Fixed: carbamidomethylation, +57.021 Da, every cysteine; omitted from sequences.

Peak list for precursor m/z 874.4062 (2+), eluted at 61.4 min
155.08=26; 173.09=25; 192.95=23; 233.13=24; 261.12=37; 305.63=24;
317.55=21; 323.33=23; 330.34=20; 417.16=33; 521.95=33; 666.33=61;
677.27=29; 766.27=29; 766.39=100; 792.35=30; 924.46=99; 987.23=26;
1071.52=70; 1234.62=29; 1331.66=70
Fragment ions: 155.08 -> b2-H2O, 173.09 -> b2, 233.13 -> int(PY-CO), 261.12 -> int(PY), 417.16 -> b4, 666.33 -> y11++, 677.27 -> b6, 766.39 -> y6, 924.46 -> y8, 1071.52 -> y9, 1234.62 -> y10, 1331.66 -> y11
Proposed peptides:
  ATEDPYFGTPQHTQR [very likely, 90%]
Modified residues: none; Formula: C76H110N22O26; Calculated monoisotopic mass: 1746.7962 Da; Mass error: +1.0 ppm; Explained intensity: 72%; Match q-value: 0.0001

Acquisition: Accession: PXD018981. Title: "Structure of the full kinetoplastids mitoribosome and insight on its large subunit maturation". The study covers Leishmania tarentolae and Trypanosoma cruzi cruzi. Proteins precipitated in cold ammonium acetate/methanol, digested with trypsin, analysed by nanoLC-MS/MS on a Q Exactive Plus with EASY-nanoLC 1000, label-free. The protein sample was treated with trypsin for digestion.